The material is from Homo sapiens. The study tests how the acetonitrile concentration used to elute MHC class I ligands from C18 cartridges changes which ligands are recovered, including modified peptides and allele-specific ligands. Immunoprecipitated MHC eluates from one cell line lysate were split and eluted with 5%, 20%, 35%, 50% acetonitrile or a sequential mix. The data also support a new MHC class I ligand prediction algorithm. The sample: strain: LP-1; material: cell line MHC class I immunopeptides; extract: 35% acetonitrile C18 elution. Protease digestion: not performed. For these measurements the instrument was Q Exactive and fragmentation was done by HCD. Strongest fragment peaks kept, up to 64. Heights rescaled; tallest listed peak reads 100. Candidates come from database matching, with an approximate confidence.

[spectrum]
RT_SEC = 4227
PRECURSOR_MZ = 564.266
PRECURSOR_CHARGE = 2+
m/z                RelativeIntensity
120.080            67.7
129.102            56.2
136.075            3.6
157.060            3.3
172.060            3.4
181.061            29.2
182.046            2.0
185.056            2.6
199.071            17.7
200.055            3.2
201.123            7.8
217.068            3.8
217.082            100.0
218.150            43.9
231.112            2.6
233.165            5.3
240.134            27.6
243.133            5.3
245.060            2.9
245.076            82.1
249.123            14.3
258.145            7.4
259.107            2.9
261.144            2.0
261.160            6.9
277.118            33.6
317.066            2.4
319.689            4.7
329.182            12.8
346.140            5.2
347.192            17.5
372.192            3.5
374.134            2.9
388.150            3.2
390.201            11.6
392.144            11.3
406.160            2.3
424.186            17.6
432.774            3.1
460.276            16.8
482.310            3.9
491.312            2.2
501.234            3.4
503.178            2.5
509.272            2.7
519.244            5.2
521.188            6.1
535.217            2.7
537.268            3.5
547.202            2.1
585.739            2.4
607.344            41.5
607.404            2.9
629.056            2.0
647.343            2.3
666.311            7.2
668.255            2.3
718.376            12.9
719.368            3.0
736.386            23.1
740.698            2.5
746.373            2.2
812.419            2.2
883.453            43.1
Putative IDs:
- DEFEFLEKA [confident]
Mods: none
Elemental formula: C52H74N10O18
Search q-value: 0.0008
From protein: E3 ubiquitin/ISG15 ligase TRIM25 (TRIM25, Q14258)
Protein positions: 303-311
Labelled peaks: F immonium 120.080 | y2-NH3 201.123 | a2 217.082 | y2 218.150 | FL-CO internal 233.165 | EK-H2O internal 240.134 | LE internal 243.133 | b2 245.076 | EF-CO internal 249.123 | EK internal 258.145 | EF-H2O internal 259.107 | FL internal 261.160 | EF internal 277.118 | y3-H2O 329.182 | y3 347.192 | EFL-H2O internal 372.192 | b3-H2O 374.134 | EFE-H2O internal 388.150 | EFL internal 390.201 | b3 392.144 | EFE internal 406.160 | FEF internal 424.186 | y4 460.276 | b4-H2O 503.178 | EFLE internal 519.244 | b4 521.188 | FEFL internal 537.268 | y5 607.344 | b5 668.255 | y6-H2O 718.376 | y6 736.386 | y7 883.453